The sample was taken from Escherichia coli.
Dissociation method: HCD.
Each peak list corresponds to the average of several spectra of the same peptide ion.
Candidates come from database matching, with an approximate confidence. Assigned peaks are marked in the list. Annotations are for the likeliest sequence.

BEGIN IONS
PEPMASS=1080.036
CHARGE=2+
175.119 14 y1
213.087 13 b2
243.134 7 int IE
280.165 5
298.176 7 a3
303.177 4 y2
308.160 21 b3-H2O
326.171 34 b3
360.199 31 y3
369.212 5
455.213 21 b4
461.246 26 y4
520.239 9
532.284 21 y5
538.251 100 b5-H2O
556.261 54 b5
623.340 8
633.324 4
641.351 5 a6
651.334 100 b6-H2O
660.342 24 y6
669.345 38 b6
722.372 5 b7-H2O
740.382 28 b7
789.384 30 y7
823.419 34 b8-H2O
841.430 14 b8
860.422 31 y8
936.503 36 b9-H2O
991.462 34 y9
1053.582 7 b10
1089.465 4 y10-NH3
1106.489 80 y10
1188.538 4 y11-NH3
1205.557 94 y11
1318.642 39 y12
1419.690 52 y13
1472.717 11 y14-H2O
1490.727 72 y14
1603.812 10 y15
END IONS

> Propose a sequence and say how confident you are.
1. Q[Gln->pyro-Glu]TIETIATLVDMAEQATGQR - 99%

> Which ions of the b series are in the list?
b2, b3, b4, b5, b6, b7, b8 and b10.

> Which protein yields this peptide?
Fructokinase (mak, P23917), residues 38 to 57.

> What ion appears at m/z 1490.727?
The ion at m/z 1490.727 is y14, corresponding to the last 14 residues (ATLVDMAEQATGQR), charge 1+.

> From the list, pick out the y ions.
y1, y2, y3, y4, y5, y6, y7, y8, y9, y10, y11, y12, y13, y14 and y15.